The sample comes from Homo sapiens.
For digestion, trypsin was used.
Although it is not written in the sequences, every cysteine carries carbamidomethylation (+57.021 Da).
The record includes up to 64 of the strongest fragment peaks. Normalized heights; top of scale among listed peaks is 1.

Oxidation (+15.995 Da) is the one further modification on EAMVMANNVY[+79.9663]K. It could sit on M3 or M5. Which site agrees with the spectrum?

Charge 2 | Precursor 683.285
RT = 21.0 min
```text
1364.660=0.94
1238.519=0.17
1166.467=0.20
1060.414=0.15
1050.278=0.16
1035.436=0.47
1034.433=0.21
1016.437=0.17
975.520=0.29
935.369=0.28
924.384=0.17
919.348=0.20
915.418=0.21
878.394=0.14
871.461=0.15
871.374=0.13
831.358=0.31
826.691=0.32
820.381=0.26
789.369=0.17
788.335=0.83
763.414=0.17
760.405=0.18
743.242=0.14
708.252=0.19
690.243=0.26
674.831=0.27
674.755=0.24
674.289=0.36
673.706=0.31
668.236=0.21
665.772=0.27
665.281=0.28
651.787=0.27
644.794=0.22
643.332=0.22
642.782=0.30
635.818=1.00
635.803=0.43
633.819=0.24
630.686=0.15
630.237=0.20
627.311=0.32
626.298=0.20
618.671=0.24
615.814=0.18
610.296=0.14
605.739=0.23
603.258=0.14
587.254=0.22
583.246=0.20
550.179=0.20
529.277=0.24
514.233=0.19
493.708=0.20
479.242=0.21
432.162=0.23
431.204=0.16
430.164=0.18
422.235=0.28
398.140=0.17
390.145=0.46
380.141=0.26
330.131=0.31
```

site: M5 | peptide: EAMVM[+15.9949]ANNVY[+79.9663]K. Evidence: b4 at 431.204, y7 at 935.369 and y8 at 1034.433. Fits M5. Does not fit M3.

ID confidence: near certain, 98%
Fragment ions: 788.335 (y6); 390.145 (y2); 674.289 (precursor-H2O²⁺); 935.369 (y7); 1034.433 (y8); 583.246 (y9²⁺); 514.233 (b5-CH4SO); 431.204 (b4); 603.258 (y4); 871.374 (y7-CH4SO)